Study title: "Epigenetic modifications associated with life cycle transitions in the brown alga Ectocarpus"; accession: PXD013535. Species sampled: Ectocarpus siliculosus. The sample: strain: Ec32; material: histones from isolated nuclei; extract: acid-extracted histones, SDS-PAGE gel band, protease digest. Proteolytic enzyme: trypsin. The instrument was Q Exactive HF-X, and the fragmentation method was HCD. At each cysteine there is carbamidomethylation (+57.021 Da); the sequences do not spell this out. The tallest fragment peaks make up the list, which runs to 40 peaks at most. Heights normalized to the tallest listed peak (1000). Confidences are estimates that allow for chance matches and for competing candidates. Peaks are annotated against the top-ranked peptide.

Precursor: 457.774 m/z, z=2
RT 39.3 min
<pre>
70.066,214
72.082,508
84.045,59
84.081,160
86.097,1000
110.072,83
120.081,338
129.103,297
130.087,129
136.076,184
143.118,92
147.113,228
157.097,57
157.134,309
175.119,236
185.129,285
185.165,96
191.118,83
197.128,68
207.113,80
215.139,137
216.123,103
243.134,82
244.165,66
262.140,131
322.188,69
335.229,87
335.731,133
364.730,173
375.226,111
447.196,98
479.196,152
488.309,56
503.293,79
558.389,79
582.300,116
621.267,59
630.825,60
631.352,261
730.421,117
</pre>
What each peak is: y1 175.12 | y4 503.29 | y6 631.35 | y7 730.42 | b2 185.13 | a2 157.13 | internal-VG-CO 129.10 | internal-VG 157.10 | imm V 72.08 | imm Q-NH3 84.05 | imm L/I 86.10
Best match: ALVGALSQR (prob. 98%)
Monoisotopic mass: 913.5345 Da | Cleavages seen: 4 of 8 | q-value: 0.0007 | Protein's organism: Ectocarpus siliculosus | Precursor neutral mass: 913.533 Da | Stretches of unproven order: A1-L2, G4-A5, L6-Q8